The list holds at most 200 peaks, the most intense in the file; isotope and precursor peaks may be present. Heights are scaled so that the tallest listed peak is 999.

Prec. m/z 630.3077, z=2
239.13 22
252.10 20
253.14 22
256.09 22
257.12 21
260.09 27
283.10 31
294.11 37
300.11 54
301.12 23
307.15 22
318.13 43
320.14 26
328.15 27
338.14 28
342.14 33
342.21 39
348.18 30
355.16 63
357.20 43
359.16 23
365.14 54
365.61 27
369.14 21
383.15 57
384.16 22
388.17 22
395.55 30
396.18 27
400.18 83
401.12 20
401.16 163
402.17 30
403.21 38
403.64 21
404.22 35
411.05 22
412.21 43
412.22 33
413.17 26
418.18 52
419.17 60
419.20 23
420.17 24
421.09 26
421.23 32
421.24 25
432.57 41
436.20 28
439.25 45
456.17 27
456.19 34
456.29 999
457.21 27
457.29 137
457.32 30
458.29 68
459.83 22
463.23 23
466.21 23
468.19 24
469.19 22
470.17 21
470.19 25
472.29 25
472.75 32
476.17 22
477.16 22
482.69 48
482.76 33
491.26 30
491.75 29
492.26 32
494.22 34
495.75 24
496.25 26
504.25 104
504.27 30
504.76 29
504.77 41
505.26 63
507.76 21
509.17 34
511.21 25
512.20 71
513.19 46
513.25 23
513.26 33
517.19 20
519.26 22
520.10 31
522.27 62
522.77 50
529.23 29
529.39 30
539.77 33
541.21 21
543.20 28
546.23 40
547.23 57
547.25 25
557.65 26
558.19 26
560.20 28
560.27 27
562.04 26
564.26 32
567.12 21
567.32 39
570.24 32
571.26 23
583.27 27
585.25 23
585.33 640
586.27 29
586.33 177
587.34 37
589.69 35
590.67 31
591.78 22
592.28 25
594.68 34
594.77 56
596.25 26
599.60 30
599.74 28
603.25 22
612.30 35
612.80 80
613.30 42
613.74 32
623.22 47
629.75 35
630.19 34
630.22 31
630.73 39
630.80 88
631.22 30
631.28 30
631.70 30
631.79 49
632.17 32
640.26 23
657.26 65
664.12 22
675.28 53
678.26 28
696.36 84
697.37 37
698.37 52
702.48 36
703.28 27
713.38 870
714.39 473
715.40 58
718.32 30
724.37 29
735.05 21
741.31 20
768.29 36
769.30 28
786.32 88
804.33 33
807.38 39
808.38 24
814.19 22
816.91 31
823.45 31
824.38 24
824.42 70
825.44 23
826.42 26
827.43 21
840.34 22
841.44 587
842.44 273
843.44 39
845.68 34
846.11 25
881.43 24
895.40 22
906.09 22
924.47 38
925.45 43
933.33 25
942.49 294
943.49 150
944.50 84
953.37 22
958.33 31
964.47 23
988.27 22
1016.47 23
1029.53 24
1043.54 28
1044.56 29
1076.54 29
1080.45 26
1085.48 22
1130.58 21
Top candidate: ESTTQQEPALR (secure)
PTMs: none; Formula: C51H86N16O21; Calculated monoisotopic mass: 1258.6153 Da; Mass error: -11.5 ppm; Explained intensity: 54%; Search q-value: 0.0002; Stretches of unproven order: E1-S2, P8-R11
Fragment matches: 456.29 [y4]; 585.33 [y5]; 713.38 [y6]; 357.20 [y6++]; 841.44 [y7]; 421.23 [y7++]; 942.49 [y8]; 1043.54 [y9]; 522.27 [y9++]; 318.13 [b3]; 419.17 [b4]; 547.23 [b5]; 675.28 [b6]; 804.33 [b7]; 342.21 [y3-NH3]; 567.32 [y5-H2O]; 696.36 [y6-NH3]; 824.42 [y7-NH3]; 412.22 [y7-H2O++]; 463.23 [y8-NH3++]; 513.26 [y9-H2O++]; 300.11 [b3-H2O]; 401.16 [b4-H2O]; 786.32 [b7-H2O]; 257.12 [int QQ]; 355.16 [int QEP]; 301.12 [b3-H2O 13C]; 402.17 [b4-H2O 13C]; 420.17 [b4 13C]; 457.29 [y4 13C]; 458.29 [y4 13C2]; 522.77 [y9++ 13C]; 586.33 [y5 13C]; 587.34 [y5 13C2]; 714.39 [y6 13C]; 842.44 [y7 13C]; 843.44 [y7 13C2]; 943.49 [y8 13C]; 944.50 [y8 13C2]

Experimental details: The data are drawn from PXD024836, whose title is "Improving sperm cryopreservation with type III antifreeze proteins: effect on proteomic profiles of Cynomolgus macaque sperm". The study asks how antifreeze protein III (AFP III) protects cynomolgus macaque sperm during cryopreservation. Sperm proteomes of three groups were compared: fresh sperm, sperm frozen-thawed without AFP III, and sperm frozen-thawed with 0.1 µg/ml AFP III. Sample conditions: organism: Macaca fascicularis; material: sperm. The protease here was trypsin. The data come from timsTOF Pro.